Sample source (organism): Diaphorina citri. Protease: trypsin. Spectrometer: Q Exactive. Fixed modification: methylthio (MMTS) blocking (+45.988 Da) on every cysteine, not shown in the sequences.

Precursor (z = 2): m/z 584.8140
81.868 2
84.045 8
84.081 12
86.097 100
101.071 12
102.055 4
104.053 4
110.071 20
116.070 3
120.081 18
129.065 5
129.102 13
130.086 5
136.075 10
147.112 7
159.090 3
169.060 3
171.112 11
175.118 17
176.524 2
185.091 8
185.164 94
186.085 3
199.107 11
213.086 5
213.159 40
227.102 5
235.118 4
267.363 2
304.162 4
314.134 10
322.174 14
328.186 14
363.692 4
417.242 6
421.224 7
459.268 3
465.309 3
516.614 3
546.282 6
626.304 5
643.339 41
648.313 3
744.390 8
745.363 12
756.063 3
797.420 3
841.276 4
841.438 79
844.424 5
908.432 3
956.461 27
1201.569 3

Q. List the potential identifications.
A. LVDPTPEIER (secure)

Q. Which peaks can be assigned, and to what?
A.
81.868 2 ?
84.045 8 imm. E-H2O
84.081 12 ?
86.097 100 imm. L/I
101.071 12 ?
102.055 4 imm. E
104.053 4 ?
110.071 20 ?
116.070 3 ?
120.081 18 ?
129.065 5 ?
129.102 13 ?
130.086 5 ?
136.075 10 ?
147.112 7 ?
159.090 3 ?
169.060 3 ?
171.112 11 internal PT-CO
175.118 17 y1
176.524 2 ?
185.091 8 internal DP-CO
185.164 94 a2
186.085 3 ?
199.107 11 internal PT
213.086 5 internal DP
213.159 40 b2
227.102 5 internal PE
235.118 4 ?
267.363 2 ?
304.162 4 y2
314.134 10 internal DPT
322.174 14 y5++
328.186 14 b3
363.692 4 y6-H2O++
417.242 6 y3
421.224 7 y7++
459.268 3 ?
465.309 3 ?
516.614 3 ?
546.282 6 y4
626.304 5 y5-NH3
643.339 41 y5
648.313 3 ?
744.390 8 y6
745.363 12 ?
756.063 3 ?
797.420 3 ?
841.276 4 ?
841.438 79 y7
844.424 5 ?
908.432 3 ?
956.461 27 y8
1201.569 3 ?

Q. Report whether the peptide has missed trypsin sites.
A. None.

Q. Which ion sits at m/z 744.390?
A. m/z 744.390 is y6: the last 6 residues (TPEIER), charge 1+.

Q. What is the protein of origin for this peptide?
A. ATP synthase-coupling factor 6, mitochondrial (LOC103507338, A0A1S3CXW6), residues 56 to 65; the same sequence is also encoded elsewhere (other genes: 1).